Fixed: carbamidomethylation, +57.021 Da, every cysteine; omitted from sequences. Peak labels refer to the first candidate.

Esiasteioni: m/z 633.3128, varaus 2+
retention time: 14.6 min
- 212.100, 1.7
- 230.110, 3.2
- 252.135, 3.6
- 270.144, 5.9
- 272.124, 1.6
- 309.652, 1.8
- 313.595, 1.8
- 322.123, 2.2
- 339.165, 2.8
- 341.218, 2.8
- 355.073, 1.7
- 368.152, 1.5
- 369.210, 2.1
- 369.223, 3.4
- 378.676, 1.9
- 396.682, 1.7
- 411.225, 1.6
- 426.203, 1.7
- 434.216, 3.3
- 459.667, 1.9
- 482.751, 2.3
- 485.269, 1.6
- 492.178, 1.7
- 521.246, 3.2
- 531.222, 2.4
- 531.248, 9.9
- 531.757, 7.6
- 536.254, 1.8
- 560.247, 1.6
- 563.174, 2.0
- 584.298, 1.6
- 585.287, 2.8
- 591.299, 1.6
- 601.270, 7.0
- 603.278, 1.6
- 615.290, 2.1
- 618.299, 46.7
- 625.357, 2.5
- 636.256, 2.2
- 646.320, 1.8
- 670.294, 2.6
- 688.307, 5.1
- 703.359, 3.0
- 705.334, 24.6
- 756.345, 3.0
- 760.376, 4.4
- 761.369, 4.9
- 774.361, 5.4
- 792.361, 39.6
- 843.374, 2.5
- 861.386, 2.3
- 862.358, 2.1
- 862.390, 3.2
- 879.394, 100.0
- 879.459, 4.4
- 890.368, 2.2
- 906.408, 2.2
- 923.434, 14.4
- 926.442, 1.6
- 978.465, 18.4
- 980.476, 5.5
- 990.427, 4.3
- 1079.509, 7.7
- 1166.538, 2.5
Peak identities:
* 434.216 = y3 +CVR
* 521.246 = y4 +S
* 618.299 = y5 +P
* 705.334 = y6 +S
* 792.361 = y7 +S
* 396.682 = y7++
* 879.394 = y8 +S
* 978.465 = y9 +V
* 1079.509 = y10 +T
* 1166.538 = y11 +S
* 601.270 = y5-NH3
* 688.307 = y6-NH3
* 861.386 = y8-H2O
* 862.358 = y8-NH3
* 531.248 = y10-H2O++
* 270.144 = b3-H2O
* 369.210 = b4-H2O
* 272.124 = internal SSP
Candidate sequences:
1. VSTVSSSPSCVR	99%
Chemical formula: C50H88N16O20S; Share of listed intensity explained: 68%; Measured neutral mass: 1264.611 Da

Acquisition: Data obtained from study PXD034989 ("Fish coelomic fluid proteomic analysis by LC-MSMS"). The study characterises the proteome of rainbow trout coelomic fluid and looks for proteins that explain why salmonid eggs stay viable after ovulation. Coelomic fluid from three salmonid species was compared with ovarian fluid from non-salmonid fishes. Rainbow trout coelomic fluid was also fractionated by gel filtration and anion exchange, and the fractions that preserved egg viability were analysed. Digestion was done with trypsin. Note that the instrument was timsTOF Pro.